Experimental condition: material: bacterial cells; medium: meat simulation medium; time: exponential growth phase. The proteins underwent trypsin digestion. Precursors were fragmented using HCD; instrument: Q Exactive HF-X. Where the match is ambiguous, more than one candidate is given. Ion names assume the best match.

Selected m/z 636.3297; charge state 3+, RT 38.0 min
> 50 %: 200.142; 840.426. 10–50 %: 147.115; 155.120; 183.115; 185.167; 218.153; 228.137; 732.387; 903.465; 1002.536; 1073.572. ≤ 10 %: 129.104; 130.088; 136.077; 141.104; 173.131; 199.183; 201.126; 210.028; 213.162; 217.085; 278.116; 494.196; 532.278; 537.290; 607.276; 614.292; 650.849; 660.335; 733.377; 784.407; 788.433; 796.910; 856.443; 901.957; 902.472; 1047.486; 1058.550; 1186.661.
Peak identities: y1 +K (147.115), y2 +A (218.153), y5 +NAE (532.278), y6 +Q (660.335), y7 +K (788.433), y8 +D (903.465), y9 +V (1002.536), y10 +A (1073.572), y10++ (537.290), y11 +L (1186.661), y12++ +N (650.849), y13++ +Y (732.387), y14++ +E (796.910), y15++ +S (840.426), b2 +NI (228.137), b5 +SEY (607.276), y1-H2O (129.104), y1-NH3 (130.088), y2-NH3 (201.126), a2 (200.142), int(SE) (217.085), int(YN) (278.116), int(SEYN) (494.196), immonium Y (136.077)
Call: NISEYNLAVDKQNAEAK [0.99]
Formula: C81H131N23O30
Mass error: +12.6 ppm
Intensity explained: 76%
Species: Leuconostoc gelidum
Observed mass: 1905.967 Da
Order not fixed by the main ion series: N1-I2, N13-E15